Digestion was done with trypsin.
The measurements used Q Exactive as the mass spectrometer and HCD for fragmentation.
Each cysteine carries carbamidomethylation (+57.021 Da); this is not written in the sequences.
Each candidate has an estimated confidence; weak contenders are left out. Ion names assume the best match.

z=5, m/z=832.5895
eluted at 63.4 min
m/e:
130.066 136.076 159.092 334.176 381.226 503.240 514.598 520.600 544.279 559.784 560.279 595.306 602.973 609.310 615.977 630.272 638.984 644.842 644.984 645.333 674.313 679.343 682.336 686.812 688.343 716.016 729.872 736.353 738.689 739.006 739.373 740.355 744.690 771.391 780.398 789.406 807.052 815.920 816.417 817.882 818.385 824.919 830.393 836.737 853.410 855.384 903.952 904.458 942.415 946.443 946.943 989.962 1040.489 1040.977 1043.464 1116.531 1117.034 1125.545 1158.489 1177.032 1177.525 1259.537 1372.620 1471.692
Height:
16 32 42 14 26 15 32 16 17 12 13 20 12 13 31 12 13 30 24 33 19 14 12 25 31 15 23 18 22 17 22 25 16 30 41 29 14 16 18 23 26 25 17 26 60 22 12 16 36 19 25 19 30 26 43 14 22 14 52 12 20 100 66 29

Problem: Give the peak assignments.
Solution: 381.23: y3 | 609.31: y5 | 740.36: y6 | 855.38: y7 | 942.42: y8 | 1043.46: y9 | 1158.49: y10 | 1259.54: y11 | 630.27: y11++ | 1372.62: y12 | 686.81: y12++ | 1471.69: y13 | 736.35: y13++ | 817.88: y14++ | 853.41: y15++ | 946.44: y16++ | 989.96: y17++ | 1177.03: y21++ | 560.28: b5 | 674.31: b6 | 503.24: b9++ | 559.78: b10++ | 595.31: b11++ | 644.84: b12++ | 789.41: b15++ | 824.92: b16++ | 903.95: b18++ | 602.97: b18+++ | 679.34: b13-H2O++ | 729.87: b14-H2O++ | 780.40: b15-H2O++ | 815.92: b16-H2O++ | 816.42: b16-NH3++ | 1125.55: b23-H2O++ | 1040.49: prec++++ | 334.18: internal AYV | 136.08: imm(Y) | 159.09: imm(W) | 818.39: y14++ isotope | 904.46: b18++ isotope | 946.94: y16++ isotope | 1177.53: y21++ isotope

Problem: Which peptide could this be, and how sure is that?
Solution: STNKENPPHIAVSTTAGTGSETSWAYVITDTSDMNNPHK
Conf.: 0.99

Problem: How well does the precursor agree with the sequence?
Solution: The mass error is -3.0 ppm, as the calculated m/z is 832.5920.

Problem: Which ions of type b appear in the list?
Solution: b5, b6, b9, b10, b11, b12, b15, b16 and b18.

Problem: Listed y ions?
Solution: y3, y5, y6, y7, y8, y9, y10, y11, y12, y13, y14, y15, y16, y17 and y21.